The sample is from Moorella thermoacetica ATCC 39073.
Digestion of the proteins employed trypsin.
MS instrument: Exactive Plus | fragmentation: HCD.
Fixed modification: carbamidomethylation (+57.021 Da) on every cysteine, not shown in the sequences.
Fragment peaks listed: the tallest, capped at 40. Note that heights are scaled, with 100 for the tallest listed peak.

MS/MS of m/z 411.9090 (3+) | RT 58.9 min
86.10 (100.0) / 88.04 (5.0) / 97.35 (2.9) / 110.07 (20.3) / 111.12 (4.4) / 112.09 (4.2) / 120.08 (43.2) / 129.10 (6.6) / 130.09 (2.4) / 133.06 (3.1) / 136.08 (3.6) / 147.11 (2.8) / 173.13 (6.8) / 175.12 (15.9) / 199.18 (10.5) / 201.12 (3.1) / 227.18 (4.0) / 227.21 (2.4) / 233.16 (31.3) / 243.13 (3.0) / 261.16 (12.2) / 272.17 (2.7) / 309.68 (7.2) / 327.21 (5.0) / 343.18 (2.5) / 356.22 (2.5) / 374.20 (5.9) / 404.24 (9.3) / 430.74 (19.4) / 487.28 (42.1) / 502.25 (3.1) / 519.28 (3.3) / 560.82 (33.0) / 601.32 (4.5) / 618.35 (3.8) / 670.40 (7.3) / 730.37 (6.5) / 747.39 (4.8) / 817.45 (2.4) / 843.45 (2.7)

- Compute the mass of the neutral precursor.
  Taking the proton mass 1.00728 off the m/z and then multiplying by 3 gives 1232.705 Da.

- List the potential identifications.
  IFIIEVMGRR
Match confidence: almost certain, 99%

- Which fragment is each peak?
  imm L/I 86.10 | imm R-NH3 112.09 | imm F 120.08 | y1 175.12 | int(II-CO) 199.18 | int(II) 227.18 | a2 233.16 | int(IE) 243.13 | b2 261.16 | y5(2+) 309.68 | int(IIE) 356.22 | y6(2+) 374.20 | y7(2+) 430.74 | y8(2+) 487.28 | y4-NH3 502.25 | y4 519.28 | y9(2+) 560.82 | y5-NH3 601.32 | y5 618.35 | y6-NH3 730.37 | y6 747.39 | y7-NH3 843.45

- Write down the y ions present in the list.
  y1, y4, y5, y6, y7, y8 and y9.